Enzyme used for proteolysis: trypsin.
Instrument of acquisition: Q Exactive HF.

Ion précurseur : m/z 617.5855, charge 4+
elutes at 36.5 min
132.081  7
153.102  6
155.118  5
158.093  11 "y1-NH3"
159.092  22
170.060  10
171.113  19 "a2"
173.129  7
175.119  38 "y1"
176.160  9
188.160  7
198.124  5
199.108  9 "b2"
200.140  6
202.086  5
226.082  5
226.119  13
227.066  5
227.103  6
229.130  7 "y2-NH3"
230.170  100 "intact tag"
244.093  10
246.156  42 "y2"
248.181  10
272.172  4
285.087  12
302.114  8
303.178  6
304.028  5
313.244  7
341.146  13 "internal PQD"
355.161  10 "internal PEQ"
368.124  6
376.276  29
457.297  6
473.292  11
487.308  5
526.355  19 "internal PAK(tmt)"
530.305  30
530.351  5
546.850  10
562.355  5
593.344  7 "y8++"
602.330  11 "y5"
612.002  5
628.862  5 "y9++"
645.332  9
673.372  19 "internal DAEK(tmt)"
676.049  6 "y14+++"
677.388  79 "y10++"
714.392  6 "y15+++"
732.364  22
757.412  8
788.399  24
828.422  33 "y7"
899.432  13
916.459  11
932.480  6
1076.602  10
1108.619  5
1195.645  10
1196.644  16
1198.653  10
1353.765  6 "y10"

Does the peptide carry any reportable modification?
Yes. Present: a TMT 6/10/11-plex tag on K7 and a TMT 6/10/11-plex tag on K11.

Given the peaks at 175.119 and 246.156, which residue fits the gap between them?
Observed 71.037, residue mass 71.037, matched to alanine (A).

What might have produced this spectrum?
TPQDAEK(tmt)DPAK(tmt)PEQVEAR (0.99)

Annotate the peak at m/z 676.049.
m/z 676.049 corresponds to y14+++, i.e. the last 14 residues (AEKDPAKPEQVEAR), charge 3+.

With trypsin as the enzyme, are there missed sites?
Yes, 1; the enzyme did not cut after K7.

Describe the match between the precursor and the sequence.
m/z calculated: 617.5853. Resulting error: +0.4 ppm.

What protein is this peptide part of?
Perilipin-3 (Plin3, Q9DBG5), residues 312 to 329.